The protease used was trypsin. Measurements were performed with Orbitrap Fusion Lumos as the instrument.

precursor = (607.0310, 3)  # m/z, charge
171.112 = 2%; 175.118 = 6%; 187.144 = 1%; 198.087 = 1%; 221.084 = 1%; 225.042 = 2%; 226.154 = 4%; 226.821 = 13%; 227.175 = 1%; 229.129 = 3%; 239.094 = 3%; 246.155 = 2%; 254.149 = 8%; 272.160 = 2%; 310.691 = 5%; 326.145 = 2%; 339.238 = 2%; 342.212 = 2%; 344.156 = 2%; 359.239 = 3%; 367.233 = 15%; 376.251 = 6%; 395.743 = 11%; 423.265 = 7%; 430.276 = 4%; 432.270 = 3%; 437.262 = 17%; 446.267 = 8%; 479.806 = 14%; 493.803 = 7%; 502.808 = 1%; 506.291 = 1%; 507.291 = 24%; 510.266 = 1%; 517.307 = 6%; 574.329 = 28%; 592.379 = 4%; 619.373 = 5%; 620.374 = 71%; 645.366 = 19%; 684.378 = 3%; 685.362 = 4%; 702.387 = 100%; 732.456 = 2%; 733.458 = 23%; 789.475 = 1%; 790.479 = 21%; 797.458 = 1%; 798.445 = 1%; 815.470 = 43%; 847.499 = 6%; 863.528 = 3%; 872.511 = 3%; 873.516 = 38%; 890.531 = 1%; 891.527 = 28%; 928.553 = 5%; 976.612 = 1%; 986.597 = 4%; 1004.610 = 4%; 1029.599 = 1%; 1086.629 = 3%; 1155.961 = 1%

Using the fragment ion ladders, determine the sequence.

Since the precursor at m/z 607.0310 has charge 3+, its neutral mass is 1818.071 Da.

Take water plus a proton (19.018) as the start and read the y series from the C-terminus:
y1 175.118: +156.100 = R
y2 246.155: +71.037 = A
y3 359.239: +113.084 = L/I
y4 430.276: +71.037 = A
y5 517.307: +87.031 = S
y6 574.329: +57.022 = G
y7 645.366: +71.037 = A
y8 702.387: +57.021 = G
y9 815.470: +113.083 = L/I
y10 928.553: +113.083 = L/I
y11 1029.599: +101.046 = T
y12 1086.629: +57.030 = G
Step from the last y ion to MH+: 732.45 = an unassigned stretch

With a proton (1.007) as the starting point, the b ladder from the N-terminus reads:
b1 376.251: +375.244 = A with the terminal +304.21
b2 507.291: +131.040 = M
b3 620.374: +113.083 = L/I
b4 733.458: +113.084 = L/I
b5 790.479: +57.021 = G
b6 891.527: +101.048 = T
b7 1004.610: +113.083 = L/I

Peptide match [TMTpro]-AMLLGTLLGAGSALAR; calc. mass 1818.072 Da. Note that the steps do not separate L from I.

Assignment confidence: 0.99
Peaks accounted for:
- int(LG), 171.11
- y1, 175.12
- int(LL), 227.18
- y2-NH3, 229.13
- y2, 246.16
- int(LGT-H2O), 254.15
- int(LGT), 272.16
- y3-NH3, 342.21
- y3, 359.24
- b1, 376.25
- y4, 430.28
- b2, 507.29
- y5, 517.31
- y6, 574.33
- a3, 592.38
- b3, 620.37
- y7, 645.37
- y8-H2O, 684.38
- y8-NH3, 685.36
- y8, 702.39
- b4, 733.46
- b5, 790.48
- y9-H2O, 797.46
- y9-NH3, 798.45
- y9, 815.47
- a6, 863.53
- b6-H2O, 873.52
- b6, 891.53
- y10, 928.55
- a7, 976.61
- b7-H2O, 986.60
- b7, 1004.61
- y11, 1029.60
- y12, 1086.63